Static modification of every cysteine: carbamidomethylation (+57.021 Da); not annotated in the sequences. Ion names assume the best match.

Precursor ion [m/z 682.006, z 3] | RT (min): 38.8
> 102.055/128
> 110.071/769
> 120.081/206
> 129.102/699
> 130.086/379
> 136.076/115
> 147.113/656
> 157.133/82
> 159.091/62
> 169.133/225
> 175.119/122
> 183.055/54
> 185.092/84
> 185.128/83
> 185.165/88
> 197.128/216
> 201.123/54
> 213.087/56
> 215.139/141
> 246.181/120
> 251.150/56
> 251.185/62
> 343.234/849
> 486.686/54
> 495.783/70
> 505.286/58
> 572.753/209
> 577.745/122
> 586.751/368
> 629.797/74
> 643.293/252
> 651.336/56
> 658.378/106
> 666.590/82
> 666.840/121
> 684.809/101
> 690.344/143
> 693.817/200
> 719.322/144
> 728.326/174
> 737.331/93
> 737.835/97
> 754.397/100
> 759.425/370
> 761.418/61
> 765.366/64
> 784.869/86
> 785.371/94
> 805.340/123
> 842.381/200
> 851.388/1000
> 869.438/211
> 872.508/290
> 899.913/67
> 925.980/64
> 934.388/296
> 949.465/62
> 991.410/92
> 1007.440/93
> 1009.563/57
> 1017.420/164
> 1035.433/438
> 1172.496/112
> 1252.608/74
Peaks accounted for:
147.113  y(1)
246.181  y(2)
343.234  y(3)
658.378  y(6)
759.425  y(7)
872.508  y(8)
1009.563  y(9)
505.286  y(9)^2
805.340  b(7)
934.388  b(8)
1035.433  b(9)
1172.496  b(10)
586.751  b(10)^2
643.293  b(11)^2
693.817  b(12)^2
737.331  b(13)^2
851.388  b(15)^2
899.913  b(16)^2
129.102  y(1)-H2O
130.086  y(1)-NH3
1017.420  b(9)-H2O
577.745  b(10)-H2O^2
684.809  b(12)-H2O^2
728.326  b(13)-H2O^2
784.869  b(14)-H2O^2
842.381  b(15)-H2O^2
1007.440  a(9)
169.133  internal PV-CO
185.092  internal DP-CO
197.128  internal PV
201.123  internal SL
213.087  internal DP
215.139  internal LT
251.150  internal HL
102.055  immonium E
110.071  immonium H
120.081  immonium F
737.835  b(13)^2 isotope
785.371  b(14)-H2O^2 isotope
Candidate: GDREAFEETHLTSLDPVK 0.99
Elemental formula: C88H138N24O32 | Monoisotopic mass: 2042.9909 Da | Backbone bonds with an ion: 10 of 17 | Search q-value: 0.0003 | Organism: Homo sapiens | Precursor neutral mass: 2042.996 Da

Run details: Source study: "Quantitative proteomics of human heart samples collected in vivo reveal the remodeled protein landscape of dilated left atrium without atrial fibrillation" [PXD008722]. This sample is of Homo sapiens origin. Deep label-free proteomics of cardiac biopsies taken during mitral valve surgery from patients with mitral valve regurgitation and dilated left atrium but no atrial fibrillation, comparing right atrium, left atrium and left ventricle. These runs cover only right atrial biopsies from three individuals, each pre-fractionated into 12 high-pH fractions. enzyme=trypsin. MS/MS on Q Exactive, fragmentation by HCD.